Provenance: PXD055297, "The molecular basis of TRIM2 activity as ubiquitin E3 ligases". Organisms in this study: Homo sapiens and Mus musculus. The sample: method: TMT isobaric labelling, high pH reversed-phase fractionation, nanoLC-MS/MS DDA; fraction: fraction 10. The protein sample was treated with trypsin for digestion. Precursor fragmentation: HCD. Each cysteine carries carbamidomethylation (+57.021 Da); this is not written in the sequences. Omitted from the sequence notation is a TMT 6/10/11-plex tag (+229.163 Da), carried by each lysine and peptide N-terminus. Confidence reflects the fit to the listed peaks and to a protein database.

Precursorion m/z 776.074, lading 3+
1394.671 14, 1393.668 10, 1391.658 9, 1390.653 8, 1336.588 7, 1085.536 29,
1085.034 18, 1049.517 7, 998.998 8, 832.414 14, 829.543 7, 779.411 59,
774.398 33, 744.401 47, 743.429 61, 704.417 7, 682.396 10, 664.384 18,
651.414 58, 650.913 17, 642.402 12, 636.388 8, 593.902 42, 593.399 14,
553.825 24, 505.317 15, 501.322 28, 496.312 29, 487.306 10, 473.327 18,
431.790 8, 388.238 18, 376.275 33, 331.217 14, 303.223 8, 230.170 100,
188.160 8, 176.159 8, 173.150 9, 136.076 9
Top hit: TGLYN(+0.98)YYDDEKEK
Conf.: 99%
Modifications: deamidation on N5; Calculated mass: 2325.1985 Da; Bond coverage: 10 of 12; Neutral mass: 2325.200 Da; Order not shown by the fragments: Y6-D8
Peak annotations: 136.076 imm Y | 230.170 tag ion | 303.223 a1 | 331.217 b1 | 376.275 y1 | 388.238 b2 | 431.790 y3++ | 473.327 a3 | 487.306 y2-H2O | 496.312 y4++ | 501.322 b3 | 505.317 y2 | 553.825 y5++ | 636.388 a4 | 664.384 b4 | 774.398 y8++ | 779.411 b5